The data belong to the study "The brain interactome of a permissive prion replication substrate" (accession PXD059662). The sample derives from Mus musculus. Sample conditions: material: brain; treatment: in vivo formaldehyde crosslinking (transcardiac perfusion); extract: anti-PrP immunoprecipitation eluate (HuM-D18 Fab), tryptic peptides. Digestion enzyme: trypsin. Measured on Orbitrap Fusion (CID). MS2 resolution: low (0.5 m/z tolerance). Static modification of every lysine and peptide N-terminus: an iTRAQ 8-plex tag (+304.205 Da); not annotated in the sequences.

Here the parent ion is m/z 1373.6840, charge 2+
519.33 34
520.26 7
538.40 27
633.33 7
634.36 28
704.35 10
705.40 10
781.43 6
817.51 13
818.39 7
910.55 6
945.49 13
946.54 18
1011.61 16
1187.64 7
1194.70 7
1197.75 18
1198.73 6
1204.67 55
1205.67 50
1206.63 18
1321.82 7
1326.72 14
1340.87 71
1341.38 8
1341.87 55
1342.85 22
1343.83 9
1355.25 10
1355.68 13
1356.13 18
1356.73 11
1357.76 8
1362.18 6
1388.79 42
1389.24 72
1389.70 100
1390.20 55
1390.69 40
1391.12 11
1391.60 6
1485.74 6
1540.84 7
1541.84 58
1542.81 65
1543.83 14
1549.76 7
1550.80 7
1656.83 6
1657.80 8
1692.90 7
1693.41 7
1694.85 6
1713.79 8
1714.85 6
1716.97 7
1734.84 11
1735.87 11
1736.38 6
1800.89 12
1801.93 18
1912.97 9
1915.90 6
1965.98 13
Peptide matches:
- VDNALQSGN[Deamidated]SQESVTEQDSK isolated at M+1	less likely
- VDNALQSGN[Deamidated]SQ[Deamidated]ESVTEQDSK	less likely
- VDNALQ[Deamidated]SGN[Deamidated]SQESVTEQDSK	less likely
- VDN[Deamidated]ALQSGN[Deamidated]SQESVTEQDSK	less likely
Precursor neutral mass: 2745.353 Da (M+1 peak)
Marked peaks (best match): 519.33 b2, 520.26 b2 iso1, 538.40 y2, 633.33 b3, 704.35 b4, 781.43 y4, 817.51 b5, 818.39 b5 iso1, 910.55 y5, 945.49 b6, 1011.61 y6, 1187.64 b9-NH3, 1197.75 y8, 1198.73 y8 iso1, 1204.67 b9, 1205.67 b9 iso1, 1326.72 y9, 1541.84 y11, 1542.81 y11 iso1, 1656.83 y12, 1657.80 y12 iso1, 1713.79 y13, 1714.85 y13 iso1, 1716.97 b14-H2O, 1734.84 b14, 1735.87 b14 iso1, 1800.89 y14